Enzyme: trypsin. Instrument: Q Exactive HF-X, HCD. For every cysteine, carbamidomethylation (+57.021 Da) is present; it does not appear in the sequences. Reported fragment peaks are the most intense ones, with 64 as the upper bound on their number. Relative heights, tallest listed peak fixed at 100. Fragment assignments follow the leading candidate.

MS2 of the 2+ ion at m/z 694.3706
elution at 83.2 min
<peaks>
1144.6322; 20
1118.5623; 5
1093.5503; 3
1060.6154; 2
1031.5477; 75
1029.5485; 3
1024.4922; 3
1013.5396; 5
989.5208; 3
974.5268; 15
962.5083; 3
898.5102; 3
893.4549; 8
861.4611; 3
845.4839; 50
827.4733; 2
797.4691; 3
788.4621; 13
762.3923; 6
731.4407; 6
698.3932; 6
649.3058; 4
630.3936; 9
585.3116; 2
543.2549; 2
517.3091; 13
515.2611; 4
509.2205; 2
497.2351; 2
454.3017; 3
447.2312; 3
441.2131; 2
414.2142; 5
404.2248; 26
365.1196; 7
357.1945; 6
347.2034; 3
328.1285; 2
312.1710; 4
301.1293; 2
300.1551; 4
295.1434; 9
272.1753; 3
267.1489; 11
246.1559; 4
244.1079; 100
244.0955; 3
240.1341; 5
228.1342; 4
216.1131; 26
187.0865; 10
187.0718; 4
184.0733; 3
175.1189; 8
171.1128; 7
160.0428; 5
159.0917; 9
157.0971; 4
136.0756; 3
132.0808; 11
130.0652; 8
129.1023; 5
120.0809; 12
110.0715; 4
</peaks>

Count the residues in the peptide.
The peptide has 14 residues.

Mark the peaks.
175.1189: y1 +R
246.1559: y2 +A
347.2034: y3 +T
404.2248: y4 +G
517.3091: y5 +I
630.3936: y6 +L
731.4407: y7 +T
788.4621: y8 +G
845.4839: y9 +G
974.5268: y10 +E
1031.5477: y11 +G
1144.6322: y12 +L
244.1079: b2 +GW
357.1945: b3 +L
414.2142: b4 +G
543.2549: b5 +E
827.4733: y9-H2O
1013.5396: y11-H2O
216.1131: a2
515.2611: a5
171.1128: int(LG)
187.0718: int(GE)
300.1551: int(LGE)
159.0917: Imm-W

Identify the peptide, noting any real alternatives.
1) GWLGEGGTLIGTAR - near certain, 99%